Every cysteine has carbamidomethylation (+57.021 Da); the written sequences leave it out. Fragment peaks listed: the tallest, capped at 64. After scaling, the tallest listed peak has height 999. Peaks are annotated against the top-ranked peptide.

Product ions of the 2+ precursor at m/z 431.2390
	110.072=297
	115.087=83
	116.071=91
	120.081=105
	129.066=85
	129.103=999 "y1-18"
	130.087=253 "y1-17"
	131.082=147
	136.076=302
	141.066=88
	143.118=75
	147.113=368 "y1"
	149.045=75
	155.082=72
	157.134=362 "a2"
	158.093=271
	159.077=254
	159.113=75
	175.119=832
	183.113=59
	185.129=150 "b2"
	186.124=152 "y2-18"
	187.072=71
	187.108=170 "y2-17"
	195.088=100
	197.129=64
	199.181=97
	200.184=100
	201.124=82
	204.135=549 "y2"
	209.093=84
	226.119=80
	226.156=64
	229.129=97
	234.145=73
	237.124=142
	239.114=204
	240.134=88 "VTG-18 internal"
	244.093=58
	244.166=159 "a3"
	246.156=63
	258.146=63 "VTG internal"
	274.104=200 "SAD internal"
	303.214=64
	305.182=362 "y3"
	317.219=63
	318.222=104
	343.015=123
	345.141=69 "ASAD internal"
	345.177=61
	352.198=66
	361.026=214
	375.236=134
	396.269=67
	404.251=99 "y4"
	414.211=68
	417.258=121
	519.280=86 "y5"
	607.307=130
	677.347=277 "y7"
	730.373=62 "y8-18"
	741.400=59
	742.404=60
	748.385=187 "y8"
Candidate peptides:
- LASADVTGK, 99%
Modifications: none | Error: +3.6 ppm | Bonds covered: 7 of 8 | Protein match: WD repeat-containing protein 11 (Wdr11, Q8K1X1) | Protein positions: 86-94 | Organism: Mus musculus | Observed mass: 860.463 Da | Stretches of unproven order: S3-A4

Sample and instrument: The sample under study is from Mus musculus. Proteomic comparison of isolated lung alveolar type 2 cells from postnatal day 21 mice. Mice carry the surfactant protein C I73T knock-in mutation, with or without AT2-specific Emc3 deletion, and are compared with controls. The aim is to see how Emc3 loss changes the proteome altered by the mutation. The sample: strain: C57BL/6J; material: isolated lung alveolar type 2 cells; genotype: wild type (WT/CreERT). Digested with trypsin. Fragmentation by HCD; spectra measured on Q Exactive HF.